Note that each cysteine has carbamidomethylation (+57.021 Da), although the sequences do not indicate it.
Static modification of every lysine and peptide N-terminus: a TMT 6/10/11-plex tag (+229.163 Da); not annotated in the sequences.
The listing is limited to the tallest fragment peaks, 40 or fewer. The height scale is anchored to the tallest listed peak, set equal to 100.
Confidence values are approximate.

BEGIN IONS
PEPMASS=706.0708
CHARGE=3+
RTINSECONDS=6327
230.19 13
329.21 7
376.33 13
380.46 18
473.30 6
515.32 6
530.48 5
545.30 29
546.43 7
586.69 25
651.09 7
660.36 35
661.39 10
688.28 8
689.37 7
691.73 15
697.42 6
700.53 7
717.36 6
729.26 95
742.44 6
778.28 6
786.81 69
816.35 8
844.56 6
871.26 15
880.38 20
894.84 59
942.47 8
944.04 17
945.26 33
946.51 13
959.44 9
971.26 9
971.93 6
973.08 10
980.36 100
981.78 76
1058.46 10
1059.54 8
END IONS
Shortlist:
* VTDDGVELVAENLRK - 99%
Theoretical neutral mass: 2115.1941 Da
Error: -1.7 ppm
Backbone bonds with an ion: 9 of 14
From protein: F-box/LRR-repeat protein 16 (Fbxl16, A2RT62)
Protein positions: 333-347
Organism: Mus musculus
Order not shown by the fragments: T2-D3, L8-V9, A10-E11, N12-R14
Assignments: [(329.21, "b1"), (376.33, "y1"), (380.46, "y4^2"), (473.30, "b7^2"), (515.32, "y2-NH3"), (545.30, "b3"), (546.43, "b3 iso1"), (586.69, "y8^2"), (651.09, "y9^2"), (660.36, "b4"), (661.39, "b4 iso1"), (700.53, "y10^2"), (717.36, "b5"), (729.26, "y11^2"), (742.44, "y4-NH3"), (786.81, "y12^2"), (816.35, "b6"), (894.84, "y14^2"), (942.47, "y6-NH3"), (945.26, "b7"), (959.44, "y6"), (1058.46, "b8 or y7")]

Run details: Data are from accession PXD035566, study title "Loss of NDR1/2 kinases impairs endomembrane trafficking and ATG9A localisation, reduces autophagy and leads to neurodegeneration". The specimen is from Mus musculus. Recorded for this sample: strain: C57BL/6J background; material: hippocampus; time: postnatal day 20; extract: total proteome (phospho-enrichment flow-through), high-pH reversed-phase fraction; tmt mix: 5 control and 5 Ndr1/2 double knockout hippocampi; fraction: high-pH fraction 4. Proteins were digested with trypsin. Fragmentation: CID; instrument: Orbitrap Eclipse. Expect fragment mass errors of up to 0.5 m/z.